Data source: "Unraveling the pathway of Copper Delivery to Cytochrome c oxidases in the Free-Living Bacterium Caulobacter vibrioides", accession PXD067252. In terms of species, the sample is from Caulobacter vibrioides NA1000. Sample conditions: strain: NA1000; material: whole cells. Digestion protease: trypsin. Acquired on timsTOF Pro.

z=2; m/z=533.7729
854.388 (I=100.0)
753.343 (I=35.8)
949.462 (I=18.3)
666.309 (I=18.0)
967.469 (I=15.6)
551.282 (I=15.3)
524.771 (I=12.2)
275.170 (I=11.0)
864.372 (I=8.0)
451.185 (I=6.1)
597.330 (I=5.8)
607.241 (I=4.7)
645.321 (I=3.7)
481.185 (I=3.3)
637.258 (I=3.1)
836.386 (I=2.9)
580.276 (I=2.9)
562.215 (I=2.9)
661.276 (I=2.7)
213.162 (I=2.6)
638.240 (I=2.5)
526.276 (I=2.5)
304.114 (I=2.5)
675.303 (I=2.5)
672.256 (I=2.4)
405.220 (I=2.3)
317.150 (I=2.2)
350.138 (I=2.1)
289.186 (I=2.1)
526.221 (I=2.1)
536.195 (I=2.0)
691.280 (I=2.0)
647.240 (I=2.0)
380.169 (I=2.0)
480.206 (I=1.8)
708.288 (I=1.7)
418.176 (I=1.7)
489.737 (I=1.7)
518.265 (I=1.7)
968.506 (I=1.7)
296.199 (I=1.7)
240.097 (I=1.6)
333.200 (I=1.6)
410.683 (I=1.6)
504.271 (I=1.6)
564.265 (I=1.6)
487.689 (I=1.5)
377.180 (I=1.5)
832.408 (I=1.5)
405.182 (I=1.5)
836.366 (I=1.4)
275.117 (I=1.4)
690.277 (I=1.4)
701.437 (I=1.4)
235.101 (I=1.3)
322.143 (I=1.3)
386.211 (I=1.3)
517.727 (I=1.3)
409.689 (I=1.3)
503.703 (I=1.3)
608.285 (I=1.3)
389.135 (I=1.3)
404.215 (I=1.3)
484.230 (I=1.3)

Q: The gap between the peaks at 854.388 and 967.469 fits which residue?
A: The spacing comes out at 113.081. That corresponds to leucine or isoleucine (L/I), residue mass 113.084.

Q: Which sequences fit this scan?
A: VLTSDFEGAK
Confidence in the match: 0.99

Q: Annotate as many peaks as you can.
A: b_2+ at 213.162; y_3+ at 275.170; b_3-H2O+ at 296.199; internal-TSD at 304.114; y_7++ at 377.180; y_4-H2O+ at 386.211; y_4+ at 404.215; internal-TSDF at 451.185; precursor-H2O++ at 524.771; y_5+ at 551.282; b_6-H2O+ at 645.321; y_6+ at 666.309; y_7+ at 753.343; y_8-H2O+ at 836.386; y_8+ at 854.388; y_9-H2O+ at 949.462; y_9+ at 967.469

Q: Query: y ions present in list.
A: y3, y4, y5, y6, y7, y8 and y9.

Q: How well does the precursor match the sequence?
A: m/z (calc) = 533.7744; error = -2.8 ppm.

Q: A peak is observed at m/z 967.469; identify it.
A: At m/z 967.469 the ion is y_9+, which denotes the last 9 residues (LTSDFEGAK), charge 1+.